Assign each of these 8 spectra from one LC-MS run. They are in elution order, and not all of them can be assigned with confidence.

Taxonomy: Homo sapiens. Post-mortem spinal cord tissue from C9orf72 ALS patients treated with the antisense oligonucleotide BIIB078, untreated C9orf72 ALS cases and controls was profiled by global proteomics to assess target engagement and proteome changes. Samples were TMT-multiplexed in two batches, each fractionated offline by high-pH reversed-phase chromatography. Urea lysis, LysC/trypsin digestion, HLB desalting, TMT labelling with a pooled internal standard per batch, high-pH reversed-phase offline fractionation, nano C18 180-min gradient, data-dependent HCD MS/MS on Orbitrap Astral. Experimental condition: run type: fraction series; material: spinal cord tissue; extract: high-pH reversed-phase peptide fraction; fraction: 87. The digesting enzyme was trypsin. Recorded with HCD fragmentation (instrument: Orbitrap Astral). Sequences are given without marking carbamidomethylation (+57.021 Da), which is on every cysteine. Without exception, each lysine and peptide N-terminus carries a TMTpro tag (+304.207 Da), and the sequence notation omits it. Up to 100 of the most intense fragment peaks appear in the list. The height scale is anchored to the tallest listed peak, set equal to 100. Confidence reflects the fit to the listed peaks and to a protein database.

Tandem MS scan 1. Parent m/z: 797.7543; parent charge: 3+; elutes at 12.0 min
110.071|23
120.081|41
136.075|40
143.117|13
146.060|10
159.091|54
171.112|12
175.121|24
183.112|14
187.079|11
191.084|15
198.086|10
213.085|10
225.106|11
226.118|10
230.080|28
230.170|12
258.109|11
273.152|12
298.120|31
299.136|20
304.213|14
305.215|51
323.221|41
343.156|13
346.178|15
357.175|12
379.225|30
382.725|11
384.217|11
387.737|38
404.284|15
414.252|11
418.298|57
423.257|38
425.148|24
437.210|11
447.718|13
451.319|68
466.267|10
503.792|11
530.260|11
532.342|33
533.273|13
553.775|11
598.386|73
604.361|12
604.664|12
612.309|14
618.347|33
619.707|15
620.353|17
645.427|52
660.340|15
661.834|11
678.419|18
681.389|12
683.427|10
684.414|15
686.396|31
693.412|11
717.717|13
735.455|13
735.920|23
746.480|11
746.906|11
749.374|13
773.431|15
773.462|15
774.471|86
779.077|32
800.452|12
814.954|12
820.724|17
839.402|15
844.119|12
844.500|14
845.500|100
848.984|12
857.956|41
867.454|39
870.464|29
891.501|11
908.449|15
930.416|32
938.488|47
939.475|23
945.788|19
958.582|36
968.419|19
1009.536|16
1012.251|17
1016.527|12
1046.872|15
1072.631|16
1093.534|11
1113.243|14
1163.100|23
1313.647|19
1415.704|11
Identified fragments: 451.319 -> y1 +K | 598.386 -> y2 +F | 867.454 -> y5 +D[Dehydrated]GD | 938.488 -> y6 +A | 1009.536 -> y7 +A | 418.298 -> b1 +L | 532.342 -> b2 +N | 645.427 -> b3 +L | 774.471 -> b4 +E | 845.500 -> b5 +A | 958.582 -> b6 +I | 1072.631 -> b7 +N | 357.175 -> int NLE | 425.148 -> int NYM[Oxidation] | 120.081 -> imm F | 136.075 -> imm Y | 305.215 -> whole tag
Best match: LNLEAINYM[Oxidation]AAD[Dehydrated]GDFK
ID confidence: uncertain
Alternative assignments: LNLEAINYM[Oxidation]AADGD[Dehydrated]FK [uncertain]
The fragments leave the site open.

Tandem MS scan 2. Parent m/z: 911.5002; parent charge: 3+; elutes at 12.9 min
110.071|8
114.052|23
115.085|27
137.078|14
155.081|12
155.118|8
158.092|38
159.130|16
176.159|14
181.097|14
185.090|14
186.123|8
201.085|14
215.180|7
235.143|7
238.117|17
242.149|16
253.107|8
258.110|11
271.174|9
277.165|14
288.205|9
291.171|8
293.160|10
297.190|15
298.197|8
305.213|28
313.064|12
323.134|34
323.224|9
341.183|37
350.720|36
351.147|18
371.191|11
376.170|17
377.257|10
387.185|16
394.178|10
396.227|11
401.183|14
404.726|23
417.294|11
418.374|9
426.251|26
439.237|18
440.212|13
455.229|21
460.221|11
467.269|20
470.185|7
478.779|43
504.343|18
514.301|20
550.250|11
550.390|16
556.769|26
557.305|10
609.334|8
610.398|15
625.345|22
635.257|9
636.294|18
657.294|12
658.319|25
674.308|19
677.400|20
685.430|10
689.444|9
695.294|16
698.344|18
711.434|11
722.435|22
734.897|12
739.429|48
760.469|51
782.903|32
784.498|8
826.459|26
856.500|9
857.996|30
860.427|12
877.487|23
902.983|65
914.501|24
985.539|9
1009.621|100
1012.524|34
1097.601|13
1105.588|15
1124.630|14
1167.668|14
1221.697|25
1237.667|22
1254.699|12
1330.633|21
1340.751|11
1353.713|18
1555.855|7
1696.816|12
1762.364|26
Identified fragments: 288.205 -> y2 +LR | 685.430 -> y7 | 784.498 -> y8 +V | 1009.621 -> y11 +PGA | 1124.630 -> y12 +D | 1221.697 -> y13 +P | 739.429 -> b4 | 826.459 -> b5 +S | 158.092 -> y1-NH3 | 271.174 -> y2-NH3 | 711.434 -> a4 | 305.213 -> whole tag
Best match: ASYISSARLEQ[Deamidated]PDPGAVAAAAILR
ID confidence: favoured
Alternative assignments: ASYISSARLEQPDPGAVAAAAILR as its M+1 isotope [outside chance]
Deamidation and a 13C precursor both add about 1 Da.

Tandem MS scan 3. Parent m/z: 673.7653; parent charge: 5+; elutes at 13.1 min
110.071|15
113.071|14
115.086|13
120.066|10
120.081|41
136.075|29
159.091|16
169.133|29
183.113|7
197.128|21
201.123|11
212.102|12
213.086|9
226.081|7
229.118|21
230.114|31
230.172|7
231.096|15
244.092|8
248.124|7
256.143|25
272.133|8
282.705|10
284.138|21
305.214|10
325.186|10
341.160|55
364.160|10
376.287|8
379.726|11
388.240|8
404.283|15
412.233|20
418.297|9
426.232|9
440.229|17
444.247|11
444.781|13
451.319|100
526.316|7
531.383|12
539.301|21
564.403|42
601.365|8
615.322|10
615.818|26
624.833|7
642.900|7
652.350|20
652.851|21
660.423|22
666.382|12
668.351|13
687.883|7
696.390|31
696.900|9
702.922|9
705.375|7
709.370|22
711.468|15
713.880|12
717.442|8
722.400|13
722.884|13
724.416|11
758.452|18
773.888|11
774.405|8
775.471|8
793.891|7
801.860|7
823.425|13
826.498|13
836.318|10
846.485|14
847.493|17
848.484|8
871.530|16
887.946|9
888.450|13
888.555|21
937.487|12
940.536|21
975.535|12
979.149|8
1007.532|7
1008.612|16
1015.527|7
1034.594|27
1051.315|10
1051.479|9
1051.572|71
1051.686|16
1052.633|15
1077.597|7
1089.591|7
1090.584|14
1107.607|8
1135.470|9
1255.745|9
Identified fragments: 451.319 -> y1 +K | 564.403 -> y2 +L | 282.705 -> y2 2+ | 711.468 -> y3 +F | 826.498 -> y4 +D | 940.536 -> y5 +N | 1077.597 -> y6 +H | 539.301 -> y6 2+ | 652.350 -> y8 2+ +PE | 709.370 -> y9 2+ +N | 773.888 -> y10 2+ +E | 823.425 -> y11 2+ +V | 887.946 -> y12 2+ +E | 937.487 -> y13 2+ +V | 1015.527 -> y15 2+ +GV | 404.283 -> b1 +V | 376.287 -> a1 | 341.160 -> int PWG | 364.160 -> int PEH | 440.229 -> int PWGV | 110.071 -> imm H | 120.081 -> imm F | 136.075 -> imm Y | 159.091 -> imm W | 305.214 -> whole tag | 652.851 -> y8 2+ isotope | 888.450 -> y12 2+ isotope
Best match: VRGRLYPWGVVEVENPEHNDFLK as its M+3 isotope
ID confidence: probable
Alternative assignments: VRGRLYPWGVVEVEN[Deamidated]PEHNDFLK as its M+2 isotope [outside chance]
Deamidation and a 13C precursor both add about 1 Da.

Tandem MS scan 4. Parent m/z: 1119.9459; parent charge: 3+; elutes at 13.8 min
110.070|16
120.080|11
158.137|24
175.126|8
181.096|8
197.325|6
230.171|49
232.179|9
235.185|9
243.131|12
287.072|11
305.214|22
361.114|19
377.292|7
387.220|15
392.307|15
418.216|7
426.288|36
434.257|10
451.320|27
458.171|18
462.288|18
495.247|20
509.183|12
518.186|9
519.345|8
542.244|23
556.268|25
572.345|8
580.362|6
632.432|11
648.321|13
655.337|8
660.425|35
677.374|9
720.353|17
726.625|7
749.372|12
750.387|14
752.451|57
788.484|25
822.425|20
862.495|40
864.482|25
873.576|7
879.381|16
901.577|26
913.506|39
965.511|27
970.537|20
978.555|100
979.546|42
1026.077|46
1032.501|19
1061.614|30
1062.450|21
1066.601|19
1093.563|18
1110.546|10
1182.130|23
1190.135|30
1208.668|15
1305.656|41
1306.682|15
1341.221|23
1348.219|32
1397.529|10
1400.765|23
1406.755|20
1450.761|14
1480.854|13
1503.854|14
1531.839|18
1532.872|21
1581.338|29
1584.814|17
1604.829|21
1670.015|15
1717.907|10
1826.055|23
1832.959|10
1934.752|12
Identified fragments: 451.320 -> y1 +K | 580.362 -> y2 +E | 752.451 -> y4 +AT | 978.555 -> y6 +PE | 1093.563 -> y7 +D | 913.506 -> y10 2+ +WNK | 434.257 -> b1 +E | 660.425 -> b3 +LL | 788.484 -> b4 +Q | 901.577 -> b5 +L | 1061.614 -> b6 +C | 1305.656 -> b8 +ED | 1531.839 -> b10 +LI | 1717.907 -> b11 +W | 1190.135 -> b14 2+ +NKD | 1400.765 -> b9-H2O | 519.345 -> a2 | 632.432 -> a3 | 873.576 -> a5 | 305.214 -> whole tag
Best match: ELLQLCEDLIWNKDPEATEK as its M+1 isotope
ID confidence: secure
Alternative assignments: none found

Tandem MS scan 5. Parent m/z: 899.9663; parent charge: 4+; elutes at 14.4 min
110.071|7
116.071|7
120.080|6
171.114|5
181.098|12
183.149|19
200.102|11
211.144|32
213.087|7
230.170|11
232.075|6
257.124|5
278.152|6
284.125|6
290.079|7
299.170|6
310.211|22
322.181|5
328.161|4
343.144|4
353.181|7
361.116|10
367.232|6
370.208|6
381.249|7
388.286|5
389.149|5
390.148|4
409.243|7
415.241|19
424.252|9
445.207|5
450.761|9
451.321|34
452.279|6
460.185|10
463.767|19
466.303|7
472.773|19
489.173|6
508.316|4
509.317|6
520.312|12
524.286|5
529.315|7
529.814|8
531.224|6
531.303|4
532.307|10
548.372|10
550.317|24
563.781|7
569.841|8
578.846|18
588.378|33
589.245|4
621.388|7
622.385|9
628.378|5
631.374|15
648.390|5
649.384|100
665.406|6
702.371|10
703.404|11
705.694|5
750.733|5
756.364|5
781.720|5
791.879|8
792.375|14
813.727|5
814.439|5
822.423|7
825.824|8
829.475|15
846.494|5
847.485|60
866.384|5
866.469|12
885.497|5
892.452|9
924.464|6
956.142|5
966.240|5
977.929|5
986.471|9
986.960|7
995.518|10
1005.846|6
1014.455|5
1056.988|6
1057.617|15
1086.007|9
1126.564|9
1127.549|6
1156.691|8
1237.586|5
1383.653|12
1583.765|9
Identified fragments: 451.321 -> y1 +K | 588.378 -> y2 +H | 703.404 -> y3 +D | 866.469 -> y4 +Y | 995.518 -> y5 +E | 1126.564 -> y6 +M | 563.781 -> y6 2+ | 1383.653 -> y8 +QE | 756.364 -> y9 2+ +Q | 791.879 -> y10 2+ +A | 1056.988 -> y15 2+ | 813.727 -> y19 3+ | 550.317 -> b3 +SGT | 649.384 -> b4 +V | 847.485 -> b6 +PT | 1057.617 -> b8 +PL | 1156.691 -> b9 +V | 1237.586 -> y7-H2O | 532.307 -> b3-H2O | 631.374 -> b4-H2O | 829.475 -> b6-H2O | 621.388 -> a4 | 200.102 -> int GAA | 299.170 -> int VAQ | 310.211 -> int PLV | 328.161 -> int AQQ | 361.116 -> int ACE | 389.149 -> int CEV | 409.243 -> int PTPL | 460.185 -> int ACEV | 466.303 -> int PLVVG | 508.316 -> int PTPLV | 110.071 -> imm H | 509.317 -> int PTPLV isotope | 792.375 -> y10 2+ isotope
Best match: SGTVPTPLVVGLGAACEVAQQEMEYDHK as its M+2 isotope
ID confidence: secure
Alternative assignments: none found

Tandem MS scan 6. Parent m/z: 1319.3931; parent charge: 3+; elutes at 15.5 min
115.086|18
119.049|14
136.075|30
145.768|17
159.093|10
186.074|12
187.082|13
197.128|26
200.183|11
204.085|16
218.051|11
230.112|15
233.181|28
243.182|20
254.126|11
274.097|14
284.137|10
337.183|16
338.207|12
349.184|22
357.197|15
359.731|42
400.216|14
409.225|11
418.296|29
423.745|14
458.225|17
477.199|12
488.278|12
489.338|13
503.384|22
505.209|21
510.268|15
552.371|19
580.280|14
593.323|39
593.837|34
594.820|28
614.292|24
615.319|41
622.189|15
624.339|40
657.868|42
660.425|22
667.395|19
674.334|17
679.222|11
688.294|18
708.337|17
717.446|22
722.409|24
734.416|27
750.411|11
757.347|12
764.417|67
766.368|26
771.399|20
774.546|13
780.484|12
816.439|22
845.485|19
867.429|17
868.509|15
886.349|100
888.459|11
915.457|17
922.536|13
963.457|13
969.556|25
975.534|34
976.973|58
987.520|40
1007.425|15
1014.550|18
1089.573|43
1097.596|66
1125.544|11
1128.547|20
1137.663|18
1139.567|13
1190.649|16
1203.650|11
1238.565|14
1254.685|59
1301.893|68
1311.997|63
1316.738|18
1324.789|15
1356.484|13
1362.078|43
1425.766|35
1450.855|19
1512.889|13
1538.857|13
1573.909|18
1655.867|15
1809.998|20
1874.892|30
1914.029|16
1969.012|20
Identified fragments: 552.371 -> y2 +TK | 667.395 -> y3 +D | 780.484 -> y4 +L | 1097.596 -> y7 +ETS | 1809.998 -> y13 | 418.296 -> b1 +L | 660.425 -> b3 +LE | 717.446 -> b4 +G | 975.534 -> b6 +EE | 1089.573 -> b7 +N | 503.384 -> a2
Best match: LLEGEENRITIPVQTFSN[Deamidated]LQIRETSLDTK as its M+2 isotope
ID confidence: outside chance
Alternative assignments: LLEGEENRITIPVQTFSNLQ[Deamidated]IRETSLDTK as its M+2 isotope [outside chance]; LLEGEENRITIPVQ[Deamidated]TFSNLQIRETSLDTK as its M+2 isotope [outside chance]

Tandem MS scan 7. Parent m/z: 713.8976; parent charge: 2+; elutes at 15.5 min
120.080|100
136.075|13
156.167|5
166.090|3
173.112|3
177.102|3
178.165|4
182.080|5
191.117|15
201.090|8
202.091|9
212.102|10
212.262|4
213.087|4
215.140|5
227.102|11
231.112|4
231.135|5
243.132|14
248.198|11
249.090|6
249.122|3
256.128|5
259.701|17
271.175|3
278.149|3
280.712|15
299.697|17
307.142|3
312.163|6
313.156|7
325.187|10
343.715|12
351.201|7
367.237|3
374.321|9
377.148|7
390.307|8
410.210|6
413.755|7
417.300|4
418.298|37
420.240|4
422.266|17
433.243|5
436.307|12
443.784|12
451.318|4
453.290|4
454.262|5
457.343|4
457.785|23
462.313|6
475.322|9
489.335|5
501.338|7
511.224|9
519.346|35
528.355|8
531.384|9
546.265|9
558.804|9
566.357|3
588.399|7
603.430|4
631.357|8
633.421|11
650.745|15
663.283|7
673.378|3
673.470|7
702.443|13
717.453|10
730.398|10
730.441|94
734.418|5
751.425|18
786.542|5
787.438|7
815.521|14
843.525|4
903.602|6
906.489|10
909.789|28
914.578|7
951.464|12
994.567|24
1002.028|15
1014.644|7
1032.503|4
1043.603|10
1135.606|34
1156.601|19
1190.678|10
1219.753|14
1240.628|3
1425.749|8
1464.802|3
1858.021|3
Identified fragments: 418.298 -> b1 +I | 519.346 -> b2 +T | 730.441 -> b4 +PN | 843.525 -> b5 +L | 1043.603 -> b7 +AE | 1190.678 -> b8 +F | 501.338 -> b2-H2O | 390.307 -> a1 | 588.399 -> a3 | 702.443 -> a4 | 325.187 -> int PNL | 120.080 -> imm F
Best match: ITPNLAEFAF
ID confidence: secure
Alternative assignments: none found

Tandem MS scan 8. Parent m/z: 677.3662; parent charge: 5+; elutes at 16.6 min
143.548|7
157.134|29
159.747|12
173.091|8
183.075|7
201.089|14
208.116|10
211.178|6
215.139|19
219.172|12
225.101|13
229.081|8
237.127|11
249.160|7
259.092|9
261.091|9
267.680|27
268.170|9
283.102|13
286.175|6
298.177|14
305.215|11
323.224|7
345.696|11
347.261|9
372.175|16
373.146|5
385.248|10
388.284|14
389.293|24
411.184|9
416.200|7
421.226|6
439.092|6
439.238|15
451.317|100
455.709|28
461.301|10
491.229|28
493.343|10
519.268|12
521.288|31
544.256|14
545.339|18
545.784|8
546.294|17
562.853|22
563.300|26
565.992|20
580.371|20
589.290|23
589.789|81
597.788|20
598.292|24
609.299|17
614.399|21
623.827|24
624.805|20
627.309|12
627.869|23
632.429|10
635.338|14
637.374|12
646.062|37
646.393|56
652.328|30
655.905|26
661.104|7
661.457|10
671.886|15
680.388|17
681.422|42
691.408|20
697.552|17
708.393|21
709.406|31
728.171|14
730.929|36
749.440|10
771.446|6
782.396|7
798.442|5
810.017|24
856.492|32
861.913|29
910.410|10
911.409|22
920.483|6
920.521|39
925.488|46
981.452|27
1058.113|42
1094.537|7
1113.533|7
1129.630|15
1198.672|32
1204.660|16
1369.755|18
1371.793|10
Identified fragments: 451.317 -> y1 +K | 580.371 -> y2 +E | 709.406 -> y3 +E | 680.388 -> y6 2+ +SMK | 1058.113 -> y13 2+ | 521.288 -> b2 +SE | 652.328 -> b3 +M | 910.410 -> b5 +EE | 981.452 -> b6 +A | 1094.537 -> b7 +L | 691.408 -> y3-H2O | 562.853 -> y4-NH3 2+ | 627.869 -> y5-H2O 2+ | 671.886 -> y6-NH3 2+ | 286.175 -> int ALT | 372.175 -> int EEL | 305.215 -> whole tag | 911.409 -> b5 isotope
Best match: SEMEEALTAITEELAVSMKEEK as its M+2 isotope
ID confidence: probable
Alternative assignments: none found